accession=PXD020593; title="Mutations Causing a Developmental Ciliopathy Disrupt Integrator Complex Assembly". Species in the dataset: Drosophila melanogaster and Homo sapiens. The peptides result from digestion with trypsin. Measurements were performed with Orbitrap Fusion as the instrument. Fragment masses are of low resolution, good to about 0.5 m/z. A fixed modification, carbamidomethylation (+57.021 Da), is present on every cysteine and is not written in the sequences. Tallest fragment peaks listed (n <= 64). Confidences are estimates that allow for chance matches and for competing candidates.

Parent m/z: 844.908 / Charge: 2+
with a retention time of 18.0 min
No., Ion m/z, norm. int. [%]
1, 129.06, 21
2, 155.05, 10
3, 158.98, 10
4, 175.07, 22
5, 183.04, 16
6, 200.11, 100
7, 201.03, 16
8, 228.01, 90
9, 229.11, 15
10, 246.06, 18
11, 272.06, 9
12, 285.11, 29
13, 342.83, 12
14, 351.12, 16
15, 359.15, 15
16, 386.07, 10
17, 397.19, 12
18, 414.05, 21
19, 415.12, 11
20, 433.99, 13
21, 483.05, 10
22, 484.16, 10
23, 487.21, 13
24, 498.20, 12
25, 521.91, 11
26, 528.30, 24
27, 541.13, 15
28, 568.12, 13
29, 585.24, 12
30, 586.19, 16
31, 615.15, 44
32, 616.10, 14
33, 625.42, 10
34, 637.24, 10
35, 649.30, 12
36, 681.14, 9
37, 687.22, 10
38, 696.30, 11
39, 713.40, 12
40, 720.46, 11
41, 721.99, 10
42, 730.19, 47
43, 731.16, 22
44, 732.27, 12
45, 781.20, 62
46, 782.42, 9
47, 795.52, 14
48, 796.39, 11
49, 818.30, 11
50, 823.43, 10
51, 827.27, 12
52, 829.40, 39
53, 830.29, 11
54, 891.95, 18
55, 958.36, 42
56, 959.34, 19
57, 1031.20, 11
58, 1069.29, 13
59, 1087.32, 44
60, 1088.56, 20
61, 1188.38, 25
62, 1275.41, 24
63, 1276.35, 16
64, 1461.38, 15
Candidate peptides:
* NLGESTEEVDQQIAR	0.99
Formula: C68H113N21O29
Protein's organism: Drosophila melanogaster
Measured neutral mass: 1687.801 Da
Order not shown by the fragments: N1-L2
Marked peaks: 175.07 [y1+]; 200.11 [a2+]; 228.01 [b2+]; 246.06 [y2+]; 285.11 [b3+]; 359.15 [y3+]; 386.07 [a4+]; 397.19 [b4-NH3+]; 414.05 [b4+]; 483.05 [b5-H2O+]; 484.16 [b5-NH3+]; 487.21 [y4+]; 585.24 [b6-NH3+]; 615.15 [y5+]; 616.10 [y5+ 13C]; 730.19 [y6+]; 829.40 [y7+]; 830.29 [y7+ 13C]; 958.36 [y8+]; 1087.32 [y9+]; 1188.38 [y10+]; 1275.41 [y11+]; 1276.35 [y11+ 13C]; 1461.38 [y13+]